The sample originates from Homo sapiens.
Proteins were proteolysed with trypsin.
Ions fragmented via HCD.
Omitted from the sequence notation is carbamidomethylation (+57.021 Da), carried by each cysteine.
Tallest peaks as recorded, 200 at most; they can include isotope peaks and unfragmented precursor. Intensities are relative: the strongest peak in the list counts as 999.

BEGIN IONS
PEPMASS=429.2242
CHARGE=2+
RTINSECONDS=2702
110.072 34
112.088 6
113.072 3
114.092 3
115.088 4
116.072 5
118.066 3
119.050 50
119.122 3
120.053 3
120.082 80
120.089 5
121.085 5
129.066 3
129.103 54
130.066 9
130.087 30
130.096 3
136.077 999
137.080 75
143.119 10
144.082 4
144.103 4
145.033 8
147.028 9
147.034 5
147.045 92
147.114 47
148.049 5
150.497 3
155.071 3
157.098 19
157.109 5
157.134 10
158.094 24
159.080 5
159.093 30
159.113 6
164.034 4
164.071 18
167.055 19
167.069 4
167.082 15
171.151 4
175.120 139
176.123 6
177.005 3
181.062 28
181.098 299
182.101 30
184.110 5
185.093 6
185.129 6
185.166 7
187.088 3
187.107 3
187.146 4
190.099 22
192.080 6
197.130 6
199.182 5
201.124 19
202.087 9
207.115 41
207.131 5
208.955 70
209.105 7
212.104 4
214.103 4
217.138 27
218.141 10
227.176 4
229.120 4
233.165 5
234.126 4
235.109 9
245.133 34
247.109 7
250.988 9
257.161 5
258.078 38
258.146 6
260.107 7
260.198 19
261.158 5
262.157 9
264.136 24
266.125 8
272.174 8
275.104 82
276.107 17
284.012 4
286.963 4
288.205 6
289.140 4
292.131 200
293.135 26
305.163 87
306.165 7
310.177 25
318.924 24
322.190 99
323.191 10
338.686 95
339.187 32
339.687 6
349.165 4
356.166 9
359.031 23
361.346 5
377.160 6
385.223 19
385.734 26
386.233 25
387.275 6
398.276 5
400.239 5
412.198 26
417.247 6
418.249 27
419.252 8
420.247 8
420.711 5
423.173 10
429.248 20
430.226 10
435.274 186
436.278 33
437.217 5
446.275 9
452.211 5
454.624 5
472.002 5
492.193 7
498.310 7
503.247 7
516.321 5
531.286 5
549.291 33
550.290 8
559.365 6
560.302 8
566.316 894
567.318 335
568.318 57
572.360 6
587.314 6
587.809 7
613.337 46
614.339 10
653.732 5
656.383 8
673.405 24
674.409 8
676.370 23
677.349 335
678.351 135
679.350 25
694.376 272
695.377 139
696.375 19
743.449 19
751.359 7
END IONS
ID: YQMLFR
Probability correct: 99%
Runners-up: none found
Chemical formula: C40H60N10O9S
Calculated monoisotopic mass: 856.4265 Da
Mass error: +8.5 ppm
Share of listed intensity explained: 70%
Cleavages seen: 5 of 5
From protein: Gamma-tubulin complex component 2 (TUBGCP2, Q9BSJ2)
Residues: 638-643
Protein's organism: Homo sapiens
Order not fixed by the main ion series: none
Marked peaks: y1 = 175.12; y2 = 322.19; y3 = 435.27; y4 = 566.32; y5 = 694.38; b2 = 292.13; b3 = 423.17; y1-H2O = 157.11; y1-NH3 = 158.09; y2-NH3 = 305.16; y3-NH3 = 418.25; y4-NH3 = 549.29; y5-NH3 = 677.35; b2-NH3 = 275.10; a2 = 264.14; prec-NH3(2+) = 420.71; internal-ML-CO = 217.14; internal-ML = 245.13; internal-QM = 260.11; imm R-NH3 = 112.09; imm F = 120.08; imm Y = 136.08; imm F iso1 = 121.09; imm Y iso1 = 137.08; y1 iso1 = 176.12; internal-ML-CO iso1 = 218.14; b2-NH3 iso1 = 276.11; b2 iso1 = 293.14; y2-NH3 iso1 = 306.17; y2 iso1 = 323.19; y3-NH3 iso1 = 419.25; y3 iso1 = 436.28; y4-NH3 iso1 = 550.29; y4 iso1 = 567.32; y4 iso2 = 568.32; y5-NH3 iso1 = 678.35; y5-NH3 iso2 = 679.35; y5 iso1 = 695.38; y5 iso2 = 696.38